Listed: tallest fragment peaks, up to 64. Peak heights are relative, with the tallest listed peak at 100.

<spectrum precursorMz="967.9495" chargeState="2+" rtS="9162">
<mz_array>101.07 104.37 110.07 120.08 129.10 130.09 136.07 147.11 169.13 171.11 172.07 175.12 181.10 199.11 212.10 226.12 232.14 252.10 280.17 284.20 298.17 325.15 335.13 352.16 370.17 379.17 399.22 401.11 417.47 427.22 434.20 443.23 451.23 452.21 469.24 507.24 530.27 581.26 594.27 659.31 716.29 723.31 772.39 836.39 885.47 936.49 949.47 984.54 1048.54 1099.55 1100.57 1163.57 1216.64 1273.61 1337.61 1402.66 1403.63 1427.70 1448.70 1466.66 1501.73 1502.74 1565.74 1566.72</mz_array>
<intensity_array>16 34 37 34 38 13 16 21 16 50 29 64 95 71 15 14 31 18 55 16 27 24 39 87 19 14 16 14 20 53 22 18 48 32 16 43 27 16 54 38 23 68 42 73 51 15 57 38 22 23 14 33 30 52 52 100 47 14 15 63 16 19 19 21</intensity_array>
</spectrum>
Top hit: GNPTVEC[Propionamide]DVLLESGAM[Oxidation]GR
Match confidence: 90%
Bond coverage: 14 of 17; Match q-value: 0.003; Neutral mass: 1933.884 Da; Residues the ladder does not order: G1-N2, P3-T4, G14-A15
Interpreted peaks:
ion	m/z
y1+	175.12
y2+	232.14
y3+	379.17
y5+	507.24
y6+	594.27
y7+	723.31
y8+	836.39
y9+	949.47
y10+	1048.54
y11+	1163.57
y12+	1337.61
y13+	1466.66
y14+	1565.74
b2+	172.07
b4+	370.17
b5+	469.24
y5-CH4SO+	443.23
y6-CH4SO+	530.27
y7-CH4SO+	659.31
y8-CH4SO+	772.39
y9-CH4SO+	885.47
y10-CH4SO+	984.54
y12-CH4SO+	1273.61
y13-CH4SO+	1402.66
y14-CH4SO+	1501.73
b3-NH3+	252.10
b4-H2O+	352.16
b5-H2O+	451.23
b5-NH3+	452.21
b6-NH3+	581.26
internal-PTV-H2O	280.17
internal-PTV	298.17
internal-PTVE	427.22
internal-PTVEC[Propionamide]D	716.29
y14-CH4SO+ iso1	1502.74

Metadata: organism=Bordetella bronchiseptica. Sample details: material: cells; medium: Stainer-Scholte medium. Proteolysis: trypsin. Recorded on Q Exactive.